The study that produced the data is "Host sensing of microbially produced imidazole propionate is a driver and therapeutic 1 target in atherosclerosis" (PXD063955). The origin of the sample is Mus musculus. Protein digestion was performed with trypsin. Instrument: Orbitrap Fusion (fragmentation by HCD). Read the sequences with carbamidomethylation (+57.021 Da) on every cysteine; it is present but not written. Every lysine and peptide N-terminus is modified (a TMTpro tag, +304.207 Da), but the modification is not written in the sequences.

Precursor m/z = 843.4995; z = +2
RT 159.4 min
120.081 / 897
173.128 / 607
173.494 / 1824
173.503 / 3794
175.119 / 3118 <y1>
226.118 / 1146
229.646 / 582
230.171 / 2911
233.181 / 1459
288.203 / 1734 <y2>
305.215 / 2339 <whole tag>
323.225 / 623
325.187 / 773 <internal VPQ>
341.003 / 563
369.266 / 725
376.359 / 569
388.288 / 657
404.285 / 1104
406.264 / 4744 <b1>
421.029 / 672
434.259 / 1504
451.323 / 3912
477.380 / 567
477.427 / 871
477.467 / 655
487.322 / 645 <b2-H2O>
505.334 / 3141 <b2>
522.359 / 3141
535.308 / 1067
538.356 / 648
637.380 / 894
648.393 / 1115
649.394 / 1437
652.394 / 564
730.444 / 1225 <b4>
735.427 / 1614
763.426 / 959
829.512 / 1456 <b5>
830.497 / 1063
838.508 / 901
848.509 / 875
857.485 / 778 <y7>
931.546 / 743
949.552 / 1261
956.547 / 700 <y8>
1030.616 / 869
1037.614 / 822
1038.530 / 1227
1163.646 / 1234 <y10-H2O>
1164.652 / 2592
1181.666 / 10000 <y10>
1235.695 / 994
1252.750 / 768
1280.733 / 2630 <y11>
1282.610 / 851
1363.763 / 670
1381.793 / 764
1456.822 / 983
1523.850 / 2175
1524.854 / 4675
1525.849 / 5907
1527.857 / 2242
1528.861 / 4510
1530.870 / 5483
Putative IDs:
- TVPQVVNVQELR, probability 0.99
Formula: C68[13C]7H129N19[15N]2O22; Calculated monoisotopic mass: 1684.9797 Da; Mass error: +2.8 ppm; Intensity explained: 31%; Cleavages seen: 6 of 11; Protein match: Nuclear pore complex protein Nup214 (Nup214, Q80U93); Precursor neutral mass: 1684.984 Da; Residues the ladder does not order: P3-Q4, V6-E10
Probable second peptide in the scan: ETLSLTVDAK/2 at m/z 843.00, with 451.323: y1 | 522.359: y2 | 535.308: b2 | 648.393: b3 | 735.427: b4 | 848.509: b5 | 949.552: b6 | 1037.614: y7